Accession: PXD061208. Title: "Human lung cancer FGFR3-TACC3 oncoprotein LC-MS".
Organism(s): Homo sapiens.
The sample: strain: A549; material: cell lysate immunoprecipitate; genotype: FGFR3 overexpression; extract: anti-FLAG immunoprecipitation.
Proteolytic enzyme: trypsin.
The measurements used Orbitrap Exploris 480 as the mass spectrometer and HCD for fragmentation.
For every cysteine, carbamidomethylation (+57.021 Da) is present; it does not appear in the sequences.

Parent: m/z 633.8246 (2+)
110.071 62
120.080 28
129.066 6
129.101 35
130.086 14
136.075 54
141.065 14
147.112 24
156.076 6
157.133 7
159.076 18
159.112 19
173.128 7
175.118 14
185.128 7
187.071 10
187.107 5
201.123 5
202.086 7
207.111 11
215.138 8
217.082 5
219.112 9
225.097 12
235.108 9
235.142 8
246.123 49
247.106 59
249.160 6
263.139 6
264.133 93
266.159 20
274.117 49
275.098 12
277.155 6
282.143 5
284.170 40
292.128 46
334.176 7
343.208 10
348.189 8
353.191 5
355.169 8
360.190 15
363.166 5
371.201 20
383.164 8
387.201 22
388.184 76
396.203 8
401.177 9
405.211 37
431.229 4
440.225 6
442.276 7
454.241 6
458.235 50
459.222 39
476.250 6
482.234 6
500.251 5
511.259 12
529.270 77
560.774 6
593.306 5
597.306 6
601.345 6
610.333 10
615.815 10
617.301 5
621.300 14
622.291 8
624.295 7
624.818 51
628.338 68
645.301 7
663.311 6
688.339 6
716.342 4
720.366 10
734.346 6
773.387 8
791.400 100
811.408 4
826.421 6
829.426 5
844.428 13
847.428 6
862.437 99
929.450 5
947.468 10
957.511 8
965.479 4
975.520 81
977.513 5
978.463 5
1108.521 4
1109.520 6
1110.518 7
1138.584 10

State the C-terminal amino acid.
K = lysine.

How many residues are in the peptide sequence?
Peptide length = 11 residues.

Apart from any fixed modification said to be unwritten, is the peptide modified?
No, none.

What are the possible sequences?
QYLAYVASSHK
Match confidence: 99%
Lower-ranked matches: none

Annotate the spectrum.
147.112 = y1 +K, 284.170 = y2 +H, 371.201 = y3 +S, 458.235 = y4 +S, 529.270 = y5 +A, 628.338 = y6 +V, 791.400 = y7 +Y, 396.203 = y7++, 862.437 = y8 +A, 975.520 = y9 +L, 1138.584 = y10 +Y, 292.128 = b2 +QY, 405.211 = b3 +L, 476.250 = b4 +A, 560.774 = b10++, 129.101 = y1-H2O, 130.086 = y1-NH3, 266.159 = y2-H2O, 353.191 = y3-H2O, 440.225 = y4-H2O, 511.259 = y5-H2O, 610.333 = y6-H2O, 773.387 = y7-H2O, 844.428 = y8-H2O, 957.511 = y9-H2O, 274.117 = b2-H2O, 275.098 = b2-NH3, 387.201 = b3-H2O, 388.184 = b3-NH3, 459.222 = b4-NH3, 621.300 = b5-H2O, 720.366 = b6-H2O, 264.133 = a2, 624.818 = p-H2O++, 141.065 = int(AS-H2O), 157.133 = int(LA-CO), 159.076 = int(AS), 185.128 = int(LA), 207.111 = int(AY-CO), 225.097 = int(SH), 235.108 = int(AY), 235.142 = int(YV-CO), 249.160 = int(YL-CO), 263.139 = int(YV), 277.155 = int(YL), 334.176 = int(AYV), 348.189 = int(YLA), 383.164 = int(ASSH), 110.071 = imm H, 136.075 = imm Y

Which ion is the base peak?
The ion at m/z 791.400 is y7, corresponding to the last 7 residues (YVASSHK), charge 1+.

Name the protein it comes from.
Myosin-9 (MYH9, P35579), residues 189 to 199.